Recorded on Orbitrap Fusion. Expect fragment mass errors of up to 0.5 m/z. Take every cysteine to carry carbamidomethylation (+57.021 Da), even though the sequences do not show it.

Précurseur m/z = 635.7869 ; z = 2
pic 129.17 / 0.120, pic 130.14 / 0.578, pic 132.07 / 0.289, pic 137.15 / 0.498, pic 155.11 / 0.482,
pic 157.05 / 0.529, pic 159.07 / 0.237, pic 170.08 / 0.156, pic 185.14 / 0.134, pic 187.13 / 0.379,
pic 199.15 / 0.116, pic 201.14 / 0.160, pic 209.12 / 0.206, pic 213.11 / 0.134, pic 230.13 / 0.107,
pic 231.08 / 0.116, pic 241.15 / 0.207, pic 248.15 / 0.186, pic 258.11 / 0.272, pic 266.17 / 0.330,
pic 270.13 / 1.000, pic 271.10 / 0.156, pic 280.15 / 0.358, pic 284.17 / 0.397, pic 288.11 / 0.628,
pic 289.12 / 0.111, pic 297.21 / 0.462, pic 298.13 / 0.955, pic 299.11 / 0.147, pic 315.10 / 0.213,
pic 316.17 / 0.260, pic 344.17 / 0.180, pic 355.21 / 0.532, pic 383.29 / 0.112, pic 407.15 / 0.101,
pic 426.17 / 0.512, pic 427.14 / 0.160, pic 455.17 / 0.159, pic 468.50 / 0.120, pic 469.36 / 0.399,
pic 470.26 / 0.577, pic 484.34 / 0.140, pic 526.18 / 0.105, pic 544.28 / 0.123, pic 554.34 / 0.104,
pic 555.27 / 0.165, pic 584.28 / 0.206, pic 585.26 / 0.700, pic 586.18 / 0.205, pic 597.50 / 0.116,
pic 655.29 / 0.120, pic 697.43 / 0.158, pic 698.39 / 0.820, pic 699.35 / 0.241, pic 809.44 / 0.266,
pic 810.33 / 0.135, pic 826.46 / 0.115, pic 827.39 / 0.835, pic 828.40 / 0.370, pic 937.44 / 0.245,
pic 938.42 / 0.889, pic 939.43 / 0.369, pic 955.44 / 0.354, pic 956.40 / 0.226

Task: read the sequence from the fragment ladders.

Precursor m/z = 635.7869, charge = 2+, neutral mass = 1269.559 Da.

y-ion ladder, read starting at the C-terminus, from H2O plus a proton (19.018):
y? 155.11: +136.09 = a gap (residues unknown)
y? 284.17: +129.06 = E
y? 355.21: +71.04 = A
y? 470.26: +115.05 = D
y? 585.26: +115.00 = D
y? 698.39: +113.13 = L/I
y? 827.39: +129.00 = E
y? 955.44: +128.05 = K/Q
Gap from the last y ion to MH+: 315.13 = a gap that could be E + W

From these steps alone: [315.13](K/Q)ELDDAE[136.09]. L stands for leucine or isoleucine, which have the same mass.

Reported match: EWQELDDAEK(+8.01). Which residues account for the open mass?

315.13 = EW (calculated 315.122)
136.09 = K(+8.01) (calculated 136.109)
Peptide mass: 1269.560 Da (calculated).

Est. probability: 99%
Marked peaks: [(155.11, "y1 +K(+8.01)"), (284.17, "y2 +E"), (355.21, "y3 +A"), (470.26, "y4 +D"), (585.26, "y5 +D"), (698.39, "y6 +L"), (827.39, "y7 +E"), (955.44, "y8 +Q"), (316.17, "b2 +EW"), (137.15, "y1-H2O"), (937.44, "y8-H2O"), (298.13, "b2-H2O"), (426.17, "b3-H2O"), (555.27, "b4-H2O"), (288.11, "a2"), (159.07, "immonium W"), (586.18, "y5 13C"), (699.35, "y6 13C"), (828.40, "y7 13C"), (956.40, "y8 13C")]